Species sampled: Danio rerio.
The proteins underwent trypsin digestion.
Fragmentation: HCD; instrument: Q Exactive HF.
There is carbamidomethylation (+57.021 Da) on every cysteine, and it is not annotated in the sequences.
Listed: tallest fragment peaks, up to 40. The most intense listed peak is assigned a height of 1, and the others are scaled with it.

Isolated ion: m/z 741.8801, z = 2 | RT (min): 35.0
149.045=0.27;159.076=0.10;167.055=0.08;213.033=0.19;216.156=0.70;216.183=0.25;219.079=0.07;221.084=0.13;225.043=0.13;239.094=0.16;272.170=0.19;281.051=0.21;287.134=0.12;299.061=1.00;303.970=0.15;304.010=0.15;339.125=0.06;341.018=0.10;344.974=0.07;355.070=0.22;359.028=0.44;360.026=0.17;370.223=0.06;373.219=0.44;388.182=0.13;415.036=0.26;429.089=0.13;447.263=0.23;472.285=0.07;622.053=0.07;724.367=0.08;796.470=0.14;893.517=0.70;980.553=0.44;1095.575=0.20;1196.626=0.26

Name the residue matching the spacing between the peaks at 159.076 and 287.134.
Taking the difference yields 128.058, in agreement with glutamine (Q), residue mass 128.059.

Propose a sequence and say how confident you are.
SAQTDSPPQVVTPR (very strong, 99%)

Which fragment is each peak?
272.170 is y(2); 373.219 is y(3); 472.285 is y(4); 796.470 is y(7); 893.517 is y(8); 447.263 is y(8)(2+); 980.553 is y(9); 1095.575 is y(10); 1196.626 is y(11); 159.076 is b(2); 287.134 is b(3); 388.182 is b(4)

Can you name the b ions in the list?
b2, b3 and b4.

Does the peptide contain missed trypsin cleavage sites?
None were missed.

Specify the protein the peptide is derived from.
Uncharacterized protein LOC402792 (nip2, Q4QRM2), residues 62 to 75.

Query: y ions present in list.
y2, y3, y4, y7, y8, y9, y10 and y11.